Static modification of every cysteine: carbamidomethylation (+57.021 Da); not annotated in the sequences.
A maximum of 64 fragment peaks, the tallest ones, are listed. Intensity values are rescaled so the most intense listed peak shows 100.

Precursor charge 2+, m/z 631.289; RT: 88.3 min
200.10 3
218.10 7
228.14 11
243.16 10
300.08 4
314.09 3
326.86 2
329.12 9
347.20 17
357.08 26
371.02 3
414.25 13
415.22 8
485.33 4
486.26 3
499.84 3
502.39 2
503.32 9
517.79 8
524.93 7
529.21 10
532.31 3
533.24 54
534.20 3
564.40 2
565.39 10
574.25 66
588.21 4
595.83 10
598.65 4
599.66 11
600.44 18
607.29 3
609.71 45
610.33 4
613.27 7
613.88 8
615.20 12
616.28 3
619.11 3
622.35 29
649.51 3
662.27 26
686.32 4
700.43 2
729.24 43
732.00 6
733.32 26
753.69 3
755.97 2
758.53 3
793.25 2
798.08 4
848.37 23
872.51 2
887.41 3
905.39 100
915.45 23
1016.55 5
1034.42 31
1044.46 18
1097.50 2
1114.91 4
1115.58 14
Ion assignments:
ion	m/z
y2 +AK	218.10
y3 +E	347.20
y4 +W	533.24
y5 +E	662.27
y6 +A	733.32
y7 +D	848.37
y8 +G	905.39
y9 +E	1034.42
y9^2	517.79
y10^2 +L	574.25
b2 +[Carbamyl]-AL	228.14
b3 +E	357.08
b4 +G	414.25
b5 +D	529.21
b7 +AE	729.24
b8 +W	915.45
b9 +E	1044.46
b10 +A	1115.58
y10-H2O^2	565.39
b10-H2O	1097.50
a3 or y3-H2O	329.12
parent-H2O^2	622.35
y4 isotope	534.20
Best hit: [Carbamyl]-ALEGDAEWEAK
Probability correct: 90%
Modified residues: carbamylation on the N-terminus; Chemical formula: C54H80N14O21; Calculated mass: 1260.5622 Da; Intensity explained: 70%; Bond coverage: 10 of 10; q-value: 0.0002; Source protein: Elongation factor Tu (tuf, P33166); Protein's organism: Bacillus subtilis; Precursor neutral mass: 1260.563 Da; Stretches of unproven order: none

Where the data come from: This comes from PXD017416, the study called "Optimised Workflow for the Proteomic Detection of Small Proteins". Sample species: Bacillus subtilis subsp. subtilis str. 168. It compares small protein enrichment on small-pore solid phase material, alternative proteases to trypsin (Lys-C, Arg-C, chymotrypsin) and a proteogenomic search database, and applies the protocol to cells grown under 14 conditions. Experimental condition: strain: 168 trp+; material: cells; extract: Lys-C digest; method: LTQ Orbitrap Elite, CID. Protease: trypsin. Spectra were acquired by CID fragmentation. The fragment scans are low resolution (about ±0.5 m/z).